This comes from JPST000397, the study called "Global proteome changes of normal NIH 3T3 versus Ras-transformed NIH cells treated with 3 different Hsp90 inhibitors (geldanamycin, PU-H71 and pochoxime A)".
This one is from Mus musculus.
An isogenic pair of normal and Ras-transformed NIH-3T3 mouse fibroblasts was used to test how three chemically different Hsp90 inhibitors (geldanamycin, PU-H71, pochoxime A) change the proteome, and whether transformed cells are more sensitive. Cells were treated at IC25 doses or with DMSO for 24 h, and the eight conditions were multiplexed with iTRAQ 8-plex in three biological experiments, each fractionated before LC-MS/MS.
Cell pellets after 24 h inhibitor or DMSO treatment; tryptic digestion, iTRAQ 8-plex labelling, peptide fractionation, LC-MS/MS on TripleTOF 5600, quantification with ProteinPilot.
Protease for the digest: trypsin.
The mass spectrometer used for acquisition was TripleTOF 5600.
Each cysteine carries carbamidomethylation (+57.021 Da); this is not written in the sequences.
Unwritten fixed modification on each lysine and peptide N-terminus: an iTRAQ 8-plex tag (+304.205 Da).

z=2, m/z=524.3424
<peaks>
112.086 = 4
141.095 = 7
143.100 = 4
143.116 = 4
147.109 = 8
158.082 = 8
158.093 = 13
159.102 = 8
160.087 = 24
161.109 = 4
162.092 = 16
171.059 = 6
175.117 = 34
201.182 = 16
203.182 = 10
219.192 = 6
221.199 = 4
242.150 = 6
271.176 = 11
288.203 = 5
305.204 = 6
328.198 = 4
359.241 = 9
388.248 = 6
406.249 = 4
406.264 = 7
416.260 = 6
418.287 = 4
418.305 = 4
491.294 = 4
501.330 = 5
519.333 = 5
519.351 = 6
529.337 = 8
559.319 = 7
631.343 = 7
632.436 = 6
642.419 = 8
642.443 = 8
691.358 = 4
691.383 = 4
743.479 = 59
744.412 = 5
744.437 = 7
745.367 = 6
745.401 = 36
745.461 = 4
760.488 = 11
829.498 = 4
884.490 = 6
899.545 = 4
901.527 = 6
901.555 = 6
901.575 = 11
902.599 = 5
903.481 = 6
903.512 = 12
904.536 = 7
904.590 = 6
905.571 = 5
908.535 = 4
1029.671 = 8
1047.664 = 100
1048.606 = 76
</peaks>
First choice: TLLAGIR, probability 98%
Elemental formula: C40[13C]7H86N13[15N]O12
Bonds covered: 5 of 6
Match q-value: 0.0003
From protein: Huntingtin-interacting protein 1 (Hip1, Q8VD75)
Organism: Mus musculus
Order not shown by the fragments: A4-G5
Peak labels:
<peaks>
112.086 = 4 imm. R-NH3
141.095 = 7 unassigned
143.100 = 4 unassigned
143.116 = 4 unassigned
147.109 = 8 unassigned
158.082 = 8 unassigned
158.093 = 13 y1-NH3
159.102 = 8 unassigned
160.087 = 24 unassigned
161.109 = 4 unassigned
162.092 = 16 unassigned
171.059 = 6 unassigned
175.117 = 34 y1
201.182 = 16 unassigned
203.182 = 10 unassigned
219.192 = 6 unassigned
221.199 = 4 unassigned
242.150 = 6 unassigned
271.176 = 11 y2-NH3
288.203 = 5 y2
305.204 = 6 unassigned
328.198 = 4 y3-NH3
359.241 = 9 unassigned
388.248 = 6 unassigned
406.249 = 4 unassigned
406.264 = 7 b1
416.260 = 6 y4
418.287 = 4 unassigned
418.305 = 4 unassigned
491.294 = 4 unassigned
501.330 = 5 b2-H2O
519.333 = 5 unassigned
519.351 = 6 b2
529.337 = 8 y5
559.319 = 7 unassigned
631.343 = 7 unassigned
632.436 = 6 b3
642.419 = 8 y6
642.443 = 8 unassigned
691.358 = 4 unassigned
691.383 = 4 unassigned
743.479 = 59 unassigned
744.412 = 5 unassigned
744.437 = 7 unassigned
745.367 = 6 unassigned
745.401 = 36 unassigned
745.461 = 4 unassigned
760.488 = 11 b5
829.498 = 4 unassigned
884.490 = 6 unassigned
899.545 = 4 unassigned
901.527 = 6 unassigned
901.555 = 6 unassigned
901.575 = 11 unassigned
902.599 = 5 unassigned
903.481 = 6 unassigned
903.512 = 12 unassigned
904.536 = 7 unassigned
904.590 = 6 unassigned
905.571 = 5 unassigned
908.535 = 4 unassigned
1029.671 = 8 unassigned
1047.664 = 100 unassigned
1048.606 = 76 unassigned
</peaks>